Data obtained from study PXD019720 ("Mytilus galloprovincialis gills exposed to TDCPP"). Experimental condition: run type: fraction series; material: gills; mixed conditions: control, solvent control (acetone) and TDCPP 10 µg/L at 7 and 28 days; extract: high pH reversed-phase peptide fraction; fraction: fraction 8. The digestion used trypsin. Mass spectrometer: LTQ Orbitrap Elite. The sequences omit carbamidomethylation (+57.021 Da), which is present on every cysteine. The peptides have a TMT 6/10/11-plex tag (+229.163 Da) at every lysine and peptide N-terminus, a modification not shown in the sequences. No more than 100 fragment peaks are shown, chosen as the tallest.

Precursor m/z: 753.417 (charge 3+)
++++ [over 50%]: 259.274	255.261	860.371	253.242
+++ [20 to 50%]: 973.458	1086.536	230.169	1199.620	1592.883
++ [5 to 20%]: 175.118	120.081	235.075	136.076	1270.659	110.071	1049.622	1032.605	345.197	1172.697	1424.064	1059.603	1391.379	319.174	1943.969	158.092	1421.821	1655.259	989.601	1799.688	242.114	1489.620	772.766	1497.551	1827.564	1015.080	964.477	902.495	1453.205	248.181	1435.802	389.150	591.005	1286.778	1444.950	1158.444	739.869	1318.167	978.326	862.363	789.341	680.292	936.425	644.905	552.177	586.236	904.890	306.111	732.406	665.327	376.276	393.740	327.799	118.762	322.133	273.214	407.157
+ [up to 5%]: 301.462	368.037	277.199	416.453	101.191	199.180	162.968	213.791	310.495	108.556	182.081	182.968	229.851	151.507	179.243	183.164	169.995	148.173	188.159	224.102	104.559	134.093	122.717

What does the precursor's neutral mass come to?
2257.229 Da, obtained as 3 × (m/z − 1.00728).

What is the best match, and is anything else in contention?
DKGQTALLIACFYGSR, probability 0.99

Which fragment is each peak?
mz,ion
860.37,y7
973.46,y8
1086.54,y9
230.17,intact tag
1199.62,y10
175.12,y1
120.08,imm F
136.08,imm Y
1270.66,y11
345.20,b1
1172.70,b7
319.17,y3
158.09,y1-17
789.34,y6

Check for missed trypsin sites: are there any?
Missed cleavage count: 1; located after K2.

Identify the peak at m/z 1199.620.
The annotation at m/z 1199.620 is y10, which stands for the last 10 residues (LLIACFYGSR), charge 1+.

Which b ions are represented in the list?
b1 and b7.